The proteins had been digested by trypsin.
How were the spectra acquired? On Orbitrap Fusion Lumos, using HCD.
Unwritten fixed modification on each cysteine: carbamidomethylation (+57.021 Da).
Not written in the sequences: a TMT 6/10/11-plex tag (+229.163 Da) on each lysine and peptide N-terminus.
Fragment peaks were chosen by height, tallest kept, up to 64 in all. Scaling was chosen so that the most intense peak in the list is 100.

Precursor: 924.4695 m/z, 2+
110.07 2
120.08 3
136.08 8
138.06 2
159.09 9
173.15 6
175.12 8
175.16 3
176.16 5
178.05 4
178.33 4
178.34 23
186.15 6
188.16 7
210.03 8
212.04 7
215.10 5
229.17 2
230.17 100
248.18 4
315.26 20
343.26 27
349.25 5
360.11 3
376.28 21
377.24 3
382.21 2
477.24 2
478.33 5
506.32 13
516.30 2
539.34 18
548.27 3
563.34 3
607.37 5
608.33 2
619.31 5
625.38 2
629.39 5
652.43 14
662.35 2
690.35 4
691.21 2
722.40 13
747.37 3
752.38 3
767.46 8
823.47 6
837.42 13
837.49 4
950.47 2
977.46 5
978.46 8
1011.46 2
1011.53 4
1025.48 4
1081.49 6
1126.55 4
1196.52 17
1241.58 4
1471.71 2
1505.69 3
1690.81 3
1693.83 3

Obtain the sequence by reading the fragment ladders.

In neutral form, the 2+ precursor at m/z 924.4695 has a mass of 1846.924 Da.

y series, read from the C-terminus, beginning at water plus a proton (19.018):
y1 376.28: +357.26 = K(+229.16)
y2 539.34: +163.06 = Y
y3 652.43: +113.09 = L/I
y4 767.46: +115.03 = D
y6 1011.53: +244.07 = a gap consistent with D + E, or M(+15.99) + P
y7 1126.55: +115.02 = D
y8 1241.58: +115.03 = D
y10 1505.69: +264.11 = a gap consistent with T + Y
From the end of the y ladder to the whole peptide (MH+): 342.24 = L/I with the terminal +229.16

b ions, from the N-terminus, starting at a proton (1.007):
b1 343.26: +342.25 = L/I with the terminal +229.16
b2 506.32: +163.06 = Y
b3 607.37: +101.05 = T
b4 722.40: +115.03 = D
b5 837.42: +115.02 = D
b7 1081.49: +244.07 = a gap consistent with D + E, or M(+15.99) + P
b8 1196.52: +115.03 = D
Difference between MH+ less water and the last b ion: 633.40 = an open gap

These steps get as far as LYTDD<gap 244.07>DLYK, leaving the gaps open. I and L are not distinguished.

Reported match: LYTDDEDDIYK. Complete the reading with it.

Gap 244.07 -> ED (244.070)
Total: 1846.924 Da calculated, 1846.924 Da from the precursor.

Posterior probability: 0.99
Labelled peaks:
m/z 136.08: immonium Y
m/z 230.17: tag ion
m/z 315.26: a1
m/z 343.26: b1
m/z 360.11: int DDE
m/z 376.28: y1
m/z 478.33: a2
m/z 506.32: b2
m/z 539.34: y2
m/z 607.37: b3
m/z 652.43: y3
m/z 722.40: b4
m/z 767.46: y4
m/z 837.42: b5
m/z 1011.53: y6
m/z 1081.49: b7
m/z 1126.55: y7
m/z 1196.52: b8
m/z 1241.58: y8
m/z 1505.69: y10